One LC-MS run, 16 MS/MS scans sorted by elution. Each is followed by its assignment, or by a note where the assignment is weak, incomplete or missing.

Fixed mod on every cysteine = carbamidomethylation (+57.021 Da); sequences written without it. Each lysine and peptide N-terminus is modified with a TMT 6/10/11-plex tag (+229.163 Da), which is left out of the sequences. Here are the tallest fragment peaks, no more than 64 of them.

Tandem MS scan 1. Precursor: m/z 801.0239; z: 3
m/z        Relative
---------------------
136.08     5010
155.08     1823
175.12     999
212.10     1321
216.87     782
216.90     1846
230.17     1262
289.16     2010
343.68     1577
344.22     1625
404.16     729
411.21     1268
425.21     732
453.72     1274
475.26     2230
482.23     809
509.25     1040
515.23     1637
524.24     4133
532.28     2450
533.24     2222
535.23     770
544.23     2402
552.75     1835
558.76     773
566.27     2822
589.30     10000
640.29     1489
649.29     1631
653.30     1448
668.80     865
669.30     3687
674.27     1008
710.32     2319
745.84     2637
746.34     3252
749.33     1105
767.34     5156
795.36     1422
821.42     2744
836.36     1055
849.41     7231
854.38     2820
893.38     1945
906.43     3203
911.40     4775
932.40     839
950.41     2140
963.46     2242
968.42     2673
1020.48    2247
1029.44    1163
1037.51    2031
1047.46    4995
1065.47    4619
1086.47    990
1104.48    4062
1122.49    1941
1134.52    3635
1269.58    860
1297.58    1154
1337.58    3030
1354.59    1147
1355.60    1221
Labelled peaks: no ion series assigned
Candidates: no confident match

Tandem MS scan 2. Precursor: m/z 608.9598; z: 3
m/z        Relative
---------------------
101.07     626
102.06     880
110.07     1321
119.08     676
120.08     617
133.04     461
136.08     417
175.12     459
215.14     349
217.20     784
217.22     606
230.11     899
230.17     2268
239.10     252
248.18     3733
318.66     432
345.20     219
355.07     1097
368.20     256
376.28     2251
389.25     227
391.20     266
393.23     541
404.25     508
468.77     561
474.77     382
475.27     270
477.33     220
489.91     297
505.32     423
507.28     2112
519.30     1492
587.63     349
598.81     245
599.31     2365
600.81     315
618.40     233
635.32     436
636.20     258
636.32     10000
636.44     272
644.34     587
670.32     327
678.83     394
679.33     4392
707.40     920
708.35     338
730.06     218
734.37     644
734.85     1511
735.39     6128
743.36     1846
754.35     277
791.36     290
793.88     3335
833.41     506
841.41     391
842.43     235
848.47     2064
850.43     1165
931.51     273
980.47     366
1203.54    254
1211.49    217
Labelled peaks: no ion series assigned
Candidates: unidentified

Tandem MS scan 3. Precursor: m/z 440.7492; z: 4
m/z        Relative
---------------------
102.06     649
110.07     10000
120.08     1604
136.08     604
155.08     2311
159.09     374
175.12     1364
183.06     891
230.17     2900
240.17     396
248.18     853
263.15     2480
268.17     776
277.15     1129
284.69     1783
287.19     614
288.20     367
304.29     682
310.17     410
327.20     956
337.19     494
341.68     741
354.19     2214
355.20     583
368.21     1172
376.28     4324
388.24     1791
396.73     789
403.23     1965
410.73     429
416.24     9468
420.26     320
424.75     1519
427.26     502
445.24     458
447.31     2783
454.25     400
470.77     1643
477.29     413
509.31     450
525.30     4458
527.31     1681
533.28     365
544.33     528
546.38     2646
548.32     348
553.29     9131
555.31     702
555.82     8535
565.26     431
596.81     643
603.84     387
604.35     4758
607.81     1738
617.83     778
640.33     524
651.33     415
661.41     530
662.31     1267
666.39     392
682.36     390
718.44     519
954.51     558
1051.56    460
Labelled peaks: no ion series assigned
Candidates: unidentified

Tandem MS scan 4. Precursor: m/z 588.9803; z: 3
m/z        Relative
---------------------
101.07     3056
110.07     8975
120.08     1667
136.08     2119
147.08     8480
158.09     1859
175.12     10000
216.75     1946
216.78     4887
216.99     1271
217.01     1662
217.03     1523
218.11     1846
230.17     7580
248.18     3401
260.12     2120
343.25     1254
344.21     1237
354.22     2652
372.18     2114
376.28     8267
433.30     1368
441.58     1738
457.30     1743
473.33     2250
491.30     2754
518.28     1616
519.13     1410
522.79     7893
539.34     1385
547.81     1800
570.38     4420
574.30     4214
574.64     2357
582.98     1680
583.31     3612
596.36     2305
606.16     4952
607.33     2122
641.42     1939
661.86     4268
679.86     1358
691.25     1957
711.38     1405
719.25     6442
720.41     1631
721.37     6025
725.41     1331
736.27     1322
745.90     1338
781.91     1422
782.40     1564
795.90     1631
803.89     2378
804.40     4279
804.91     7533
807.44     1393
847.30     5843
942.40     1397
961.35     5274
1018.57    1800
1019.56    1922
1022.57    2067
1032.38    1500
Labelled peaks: 110.07 = immonium H; 158.09 = y1-17; 175.12 = y1; 230.17 = cleaved tag; 344.21 = b1; 354.22 = b4^2; 457.30 = b2; 522.79 = b7^2; 570.38 = b3; 582.98 = prec-18^3; 583.31 = prec-17^3; 679.86 = b11^2; 721.37 = y7; 795.90 = b13^2; 942.40 = y9-17
Candidates:
1) NLLHVTDTGVGMTR with a sodium ion in place of a proton (+21.982 Da); the site is not settled: good, 90%
Taxon: Rattus norvegicus

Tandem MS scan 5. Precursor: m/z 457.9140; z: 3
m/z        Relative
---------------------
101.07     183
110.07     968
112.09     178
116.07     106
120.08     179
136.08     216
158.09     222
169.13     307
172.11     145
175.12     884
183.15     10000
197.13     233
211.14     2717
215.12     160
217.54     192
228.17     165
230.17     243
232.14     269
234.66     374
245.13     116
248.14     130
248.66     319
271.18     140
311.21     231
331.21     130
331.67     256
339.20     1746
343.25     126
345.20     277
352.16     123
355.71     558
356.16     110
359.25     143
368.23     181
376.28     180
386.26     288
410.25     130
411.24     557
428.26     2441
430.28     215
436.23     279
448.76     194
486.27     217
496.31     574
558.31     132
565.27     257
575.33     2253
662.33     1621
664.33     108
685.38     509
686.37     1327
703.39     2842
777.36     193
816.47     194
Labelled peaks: 110.07 = immonium H; 112.09 = immonium R-17; 120.08 = immonium F; 158.09 = y1-17; 175.12 = y1; 230.17 = cleaved tag; 248.66 = b2^2; 331.67 = y5^2; 343.25 = b1; 355.71 = b4^2; 436.23 = y3; 496.31 = b2; 565.27 = y4; 662.33 = y5; 686.37 = prec^2; 777.36 = y6
Candidates:
1) LH(+15.99)VDPENFR: fair, 75%
2) another sequence or form: speculative, 25%

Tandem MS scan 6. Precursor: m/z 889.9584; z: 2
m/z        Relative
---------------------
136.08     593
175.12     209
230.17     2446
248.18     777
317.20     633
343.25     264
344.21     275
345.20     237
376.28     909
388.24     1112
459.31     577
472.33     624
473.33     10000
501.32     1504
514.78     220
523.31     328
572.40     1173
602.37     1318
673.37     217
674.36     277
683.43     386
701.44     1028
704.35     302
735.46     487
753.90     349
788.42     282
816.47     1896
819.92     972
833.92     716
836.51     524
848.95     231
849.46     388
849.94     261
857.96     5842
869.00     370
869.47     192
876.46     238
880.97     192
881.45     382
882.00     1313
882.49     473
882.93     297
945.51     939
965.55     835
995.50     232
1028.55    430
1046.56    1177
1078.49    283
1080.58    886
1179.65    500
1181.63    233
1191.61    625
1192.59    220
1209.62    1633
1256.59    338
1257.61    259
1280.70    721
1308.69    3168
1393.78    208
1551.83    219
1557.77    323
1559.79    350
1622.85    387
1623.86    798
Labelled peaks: no ion series assigned
Candidates: no peptide assigned

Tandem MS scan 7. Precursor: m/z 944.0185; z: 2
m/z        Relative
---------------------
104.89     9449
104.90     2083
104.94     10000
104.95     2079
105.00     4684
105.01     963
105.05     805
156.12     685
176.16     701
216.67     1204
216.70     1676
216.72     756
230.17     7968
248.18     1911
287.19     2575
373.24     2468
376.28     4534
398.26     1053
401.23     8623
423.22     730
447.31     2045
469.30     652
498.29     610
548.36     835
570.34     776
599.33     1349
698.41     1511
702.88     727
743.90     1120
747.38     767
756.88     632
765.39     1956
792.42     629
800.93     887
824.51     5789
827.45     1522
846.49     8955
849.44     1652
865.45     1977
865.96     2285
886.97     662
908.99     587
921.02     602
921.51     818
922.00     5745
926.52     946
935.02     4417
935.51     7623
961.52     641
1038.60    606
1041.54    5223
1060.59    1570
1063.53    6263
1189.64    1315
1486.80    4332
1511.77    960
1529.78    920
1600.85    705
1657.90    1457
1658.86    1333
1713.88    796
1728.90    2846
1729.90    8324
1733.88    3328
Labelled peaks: 230.17 = cleaved tag; 287.19 = b1; 373.24 = a2; 376.28 = y1; 401.23 = b2; 447.31 = y2; 498.29 = b3; 548.36 = y3; 599.33 = b4; 698.41 = b5; 743.90 = y11^2; 792.42 = y12-17^2; 800.93 = y12^2; 824.51 = y5; 827.45 = b6; 926.52 = b7; 935.02 = prec-18^2; 935.51 = prec-17^2; 961.52 = y6; 1060.59 = y7; 1063.53 = b8; 1189.64 = y8; 1486.80 = y11; 1511.77 = b12; 1600.85 = y12
Candidates:
1) GNPTVEVDLYTAK + a sodium ion in place of a proton (+21.982 Da) (site open): good, 90%

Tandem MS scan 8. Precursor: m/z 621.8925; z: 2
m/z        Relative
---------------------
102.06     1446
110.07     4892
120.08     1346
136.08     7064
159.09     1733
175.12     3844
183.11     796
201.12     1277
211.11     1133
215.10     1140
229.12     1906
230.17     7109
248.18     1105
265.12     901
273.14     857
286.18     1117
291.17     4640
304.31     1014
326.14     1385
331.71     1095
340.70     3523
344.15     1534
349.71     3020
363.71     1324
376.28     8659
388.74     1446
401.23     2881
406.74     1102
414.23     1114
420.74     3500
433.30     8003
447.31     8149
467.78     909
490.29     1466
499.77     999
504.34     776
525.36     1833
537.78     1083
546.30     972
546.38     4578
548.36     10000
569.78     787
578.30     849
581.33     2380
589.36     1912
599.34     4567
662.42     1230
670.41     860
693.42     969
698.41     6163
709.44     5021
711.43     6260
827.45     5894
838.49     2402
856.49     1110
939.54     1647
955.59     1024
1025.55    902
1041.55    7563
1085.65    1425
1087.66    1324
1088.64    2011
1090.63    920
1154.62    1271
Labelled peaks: 175.12 = y1; 230.17 = cleaved tag; 838.49 = b7-18; 856.49 = b7; 955.59 = b8
Candidates:
1) GTIAGLNVLR: tentative, 40%
2) AGRRWVLR: speculative, 10%
3) another sequence or form: tentative, 50%
The evidence is split between these peptides.

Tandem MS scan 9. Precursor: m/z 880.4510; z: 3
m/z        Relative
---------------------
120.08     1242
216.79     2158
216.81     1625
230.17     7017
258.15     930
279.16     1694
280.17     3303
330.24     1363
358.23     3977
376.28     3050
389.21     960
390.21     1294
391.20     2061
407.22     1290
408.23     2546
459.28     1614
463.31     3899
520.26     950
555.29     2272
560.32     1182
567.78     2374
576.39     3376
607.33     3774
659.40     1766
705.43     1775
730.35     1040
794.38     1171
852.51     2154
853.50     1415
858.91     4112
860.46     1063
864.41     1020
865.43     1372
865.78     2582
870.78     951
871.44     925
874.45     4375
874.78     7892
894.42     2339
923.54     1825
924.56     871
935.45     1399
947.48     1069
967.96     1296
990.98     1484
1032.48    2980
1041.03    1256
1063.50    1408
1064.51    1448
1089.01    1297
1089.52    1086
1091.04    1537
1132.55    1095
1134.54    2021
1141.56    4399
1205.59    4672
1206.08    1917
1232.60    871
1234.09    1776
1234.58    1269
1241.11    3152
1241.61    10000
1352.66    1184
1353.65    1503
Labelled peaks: 120.08 = immonium F; 230.17 = cleaved tag; 330.24 = a1; 358.23 = b1; 376.28 = y1; 389.21 = internal TTVS; 459.28 = b2; 463.31 = y2; 560.32 = b3; 576.39 = y3; 659.40 = b4; 705.43 = y4; 852.51 = y5; 860.46 = b6; 874.45 = prec-18^3; 874.78 = prec-17^3; 923.54 = y6; 990.98 = y15^2; 1091.04 = y17^2; 1132.55 = y18-18^2; 1141.56 = y18^2
Candidates:
1) QTTVSNSQQAYQEAFEISK with a sodium ion in place of a proton (+21.982 Da); the site is not settled: good, 90%
Taxon: Rattus norvegicus

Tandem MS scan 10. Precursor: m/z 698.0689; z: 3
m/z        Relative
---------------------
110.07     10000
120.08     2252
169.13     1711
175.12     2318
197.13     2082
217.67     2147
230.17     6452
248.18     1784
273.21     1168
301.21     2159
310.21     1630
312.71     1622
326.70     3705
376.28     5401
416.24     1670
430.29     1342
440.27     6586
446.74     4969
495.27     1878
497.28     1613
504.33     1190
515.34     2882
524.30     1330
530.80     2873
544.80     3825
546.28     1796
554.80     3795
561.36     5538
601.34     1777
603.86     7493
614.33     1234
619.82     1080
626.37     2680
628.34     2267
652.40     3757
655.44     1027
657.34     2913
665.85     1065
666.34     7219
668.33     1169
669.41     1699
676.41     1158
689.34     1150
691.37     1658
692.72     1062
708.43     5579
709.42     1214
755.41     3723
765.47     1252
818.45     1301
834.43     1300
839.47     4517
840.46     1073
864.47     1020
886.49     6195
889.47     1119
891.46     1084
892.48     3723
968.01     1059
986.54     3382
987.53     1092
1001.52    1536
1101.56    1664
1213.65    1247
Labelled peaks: 110.07 = immonium H; 120.08 = immonium F; 175.12 = y1; 230.17 = cleaved tag; 273.21 = a1; 301.21 = b1; 440.27 = b6^2; 603.86 = b9^2; 839.47 = y14-17^2; 886.49 = y7; 1001.52 = y8
Candidates:
1) APIRPDIVN(+0.98)FVHTNLR: tentative, 50%
2) another sequence or form: tentative, 50%

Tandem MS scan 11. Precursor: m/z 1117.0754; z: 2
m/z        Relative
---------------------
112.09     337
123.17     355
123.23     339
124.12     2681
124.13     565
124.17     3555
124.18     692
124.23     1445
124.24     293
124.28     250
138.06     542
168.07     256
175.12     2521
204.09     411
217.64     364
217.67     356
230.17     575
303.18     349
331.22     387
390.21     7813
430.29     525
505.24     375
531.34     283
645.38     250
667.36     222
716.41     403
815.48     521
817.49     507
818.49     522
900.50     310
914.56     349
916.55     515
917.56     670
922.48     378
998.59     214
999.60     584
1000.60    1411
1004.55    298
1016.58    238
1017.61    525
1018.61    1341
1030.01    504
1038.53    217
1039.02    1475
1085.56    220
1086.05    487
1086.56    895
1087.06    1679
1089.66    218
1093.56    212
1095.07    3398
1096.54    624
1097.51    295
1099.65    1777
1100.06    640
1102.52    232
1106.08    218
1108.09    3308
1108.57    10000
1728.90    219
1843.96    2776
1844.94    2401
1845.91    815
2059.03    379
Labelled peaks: no ion series assigned
Candidates: none found

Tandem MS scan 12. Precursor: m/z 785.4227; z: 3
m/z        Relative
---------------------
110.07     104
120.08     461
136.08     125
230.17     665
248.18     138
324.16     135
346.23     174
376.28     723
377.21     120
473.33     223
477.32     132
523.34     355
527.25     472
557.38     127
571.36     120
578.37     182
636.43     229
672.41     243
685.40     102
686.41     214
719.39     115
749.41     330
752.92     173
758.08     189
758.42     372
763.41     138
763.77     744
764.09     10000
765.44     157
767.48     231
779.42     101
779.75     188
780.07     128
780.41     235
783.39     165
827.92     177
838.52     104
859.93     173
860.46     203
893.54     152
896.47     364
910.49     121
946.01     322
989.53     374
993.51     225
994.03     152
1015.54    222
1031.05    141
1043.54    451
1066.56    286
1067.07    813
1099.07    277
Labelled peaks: 120.08 = immonium F; 230.17 = cleaved tag; 376.28 = y1; 377.21 = b1; 523.34 = y2; 636.43 = y3; 719.39 = b5-64; 764.09 = prec-64^3; 779.42 = prec-18^3; 779.75 = prec-18^3 isotope; 783.39 = b5; 896.47 = b6; 910.49 = y14^2; 946.01 = y15^2; 989.53 = y16^2
Candidates:
1) M(+15.99)SATFIGNSTAIQELFK with a sodium ion in place of a proton (+21.982 Da); the site is not settled: good, 90%

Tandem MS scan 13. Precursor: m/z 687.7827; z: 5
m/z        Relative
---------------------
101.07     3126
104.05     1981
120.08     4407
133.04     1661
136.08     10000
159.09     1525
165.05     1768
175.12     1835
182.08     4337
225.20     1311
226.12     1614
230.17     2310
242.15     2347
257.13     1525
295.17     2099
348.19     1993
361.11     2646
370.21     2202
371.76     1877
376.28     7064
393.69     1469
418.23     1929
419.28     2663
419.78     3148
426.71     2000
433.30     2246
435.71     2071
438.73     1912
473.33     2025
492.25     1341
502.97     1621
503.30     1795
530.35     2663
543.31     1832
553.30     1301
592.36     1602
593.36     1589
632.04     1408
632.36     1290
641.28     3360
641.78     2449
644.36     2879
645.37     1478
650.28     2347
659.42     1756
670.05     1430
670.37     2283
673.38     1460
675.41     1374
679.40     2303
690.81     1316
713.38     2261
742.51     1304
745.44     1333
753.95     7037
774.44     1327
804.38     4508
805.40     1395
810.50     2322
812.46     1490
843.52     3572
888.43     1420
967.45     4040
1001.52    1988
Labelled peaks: no ion series assigned
Candidates: no reliable match

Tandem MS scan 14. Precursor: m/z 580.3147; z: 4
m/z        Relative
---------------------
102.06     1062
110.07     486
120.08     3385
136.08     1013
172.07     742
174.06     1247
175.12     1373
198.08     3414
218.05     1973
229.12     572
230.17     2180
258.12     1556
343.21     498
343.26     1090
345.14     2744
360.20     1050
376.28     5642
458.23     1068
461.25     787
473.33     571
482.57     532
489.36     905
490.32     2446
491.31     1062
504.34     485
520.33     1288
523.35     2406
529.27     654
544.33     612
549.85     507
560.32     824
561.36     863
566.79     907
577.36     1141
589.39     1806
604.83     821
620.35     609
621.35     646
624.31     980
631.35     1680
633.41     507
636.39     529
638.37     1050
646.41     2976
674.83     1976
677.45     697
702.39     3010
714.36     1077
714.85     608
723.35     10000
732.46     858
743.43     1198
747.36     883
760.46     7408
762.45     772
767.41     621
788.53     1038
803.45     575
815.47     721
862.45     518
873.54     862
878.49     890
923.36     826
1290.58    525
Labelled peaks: 102.06 = immonium E; 120.08 = immonium F; 172.07 = internal GN; 229.12 = internal DI; 230.17 = cleaved tag; 343.26 = b1; 376.28 = y1; 490.32 = b2; 523.35 = y2; 566.79 = y7^2; 589.39 = b3; 621.35 = y3-17; 624.31 = y8^2; 638.37 = y3; 646.41 = b4; 674.83 = y9^2; 723.35 = y10^2; 732.46 = a5; 743.43 = b5-17; 760.46 = b5; 767.41 = y4; 873.54 = b6
Candidates:
1) LFVGNLPTDITEEDFK and a sodium ion in place of a proton (+21.982 Da), position not fixed by the fragments: good, 90%
Taxon: Rattus norvegicus

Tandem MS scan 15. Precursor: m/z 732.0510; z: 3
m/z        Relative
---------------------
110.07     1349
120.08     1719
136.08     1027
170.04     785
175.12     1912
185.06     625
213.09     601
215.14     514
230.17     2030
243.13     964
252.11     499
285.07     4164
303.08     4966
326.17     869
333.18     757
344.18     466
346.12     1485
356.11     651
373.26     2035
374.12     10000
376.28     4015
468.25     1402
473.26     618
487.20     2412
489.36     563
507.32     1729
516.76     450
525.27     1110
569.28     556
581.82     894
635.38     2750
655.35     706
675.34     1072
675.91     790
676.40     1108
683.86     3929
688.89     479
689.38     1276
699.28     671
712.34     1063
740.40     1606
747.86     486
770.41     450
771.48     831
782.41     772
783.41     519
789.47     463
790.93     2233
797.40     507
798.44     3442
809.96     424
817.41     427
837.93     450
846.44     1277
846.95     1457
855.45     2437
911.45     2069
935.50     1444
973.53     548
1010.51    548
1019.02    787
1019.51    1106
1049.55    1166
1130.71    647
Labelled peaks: no ion series assigned
Candidates: unknown

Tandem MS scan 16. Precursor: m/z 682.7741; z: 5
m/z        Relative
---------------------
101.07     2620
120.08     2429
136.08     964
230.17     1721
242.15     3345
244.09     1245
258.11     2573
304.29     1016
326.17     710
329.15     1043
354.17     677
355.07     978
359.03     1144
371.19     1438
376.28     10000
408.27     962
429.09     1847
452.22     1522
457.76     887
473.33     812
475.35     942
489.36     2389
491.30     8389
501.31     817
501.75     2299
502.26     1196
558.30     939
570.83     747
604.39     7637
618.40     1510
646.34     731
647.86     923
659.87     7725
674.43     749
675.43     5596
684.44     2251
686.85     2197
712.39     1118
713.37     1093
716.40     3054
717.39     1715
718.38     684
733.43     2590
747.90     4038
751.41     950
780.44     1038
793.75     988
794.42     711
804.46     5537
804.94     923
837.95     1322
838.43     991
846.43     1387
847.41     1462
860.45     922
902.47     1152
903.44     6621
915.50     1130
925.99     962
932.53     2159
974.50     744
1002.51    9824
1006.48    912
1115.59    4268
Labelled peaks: 101.07 = immonium Q; 230.17 = cleaved tag; 376.28 = y1; 408.27 = b3^2; 489.36 = y2; 501.31 = b5^2; 618.40 = y3; 659.87 = b8^2; 712.39 = y10^2; 716.40 = b9^2; 733.43 = y4; 747.90 = y11^2; 780.44 = b10^2; 837.95 = b11^2; 925.99 = y14^2
Candidates:
1) KLDGETTDLQDQIAELQAQVDELK + a sodium ion in place of a proton (+21.982 Da) (site open): good, 90%
Taxon: Rattus norvegicus

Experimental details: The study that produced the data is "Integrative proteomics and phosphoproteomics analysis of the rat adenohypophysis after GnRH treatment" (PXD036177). Sampled organism(s): Rattus norvegicus. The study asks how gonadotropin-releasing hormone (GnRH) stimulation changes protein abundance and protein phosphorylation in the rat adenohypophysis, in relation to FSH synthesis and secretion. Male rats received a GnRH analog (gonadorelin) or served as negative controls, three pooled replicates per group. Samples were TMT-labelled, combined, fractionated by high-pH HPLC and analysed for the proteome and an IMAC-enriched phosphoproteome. Conditions of this sample: material: adenohypophysis; multiplexed conditions: negative control and GnRH (gonadorelin) treated. The sample was digested using trypsin. The peptide ions were fragmented by HCD; the mass spectrometer was Q Exactive HF.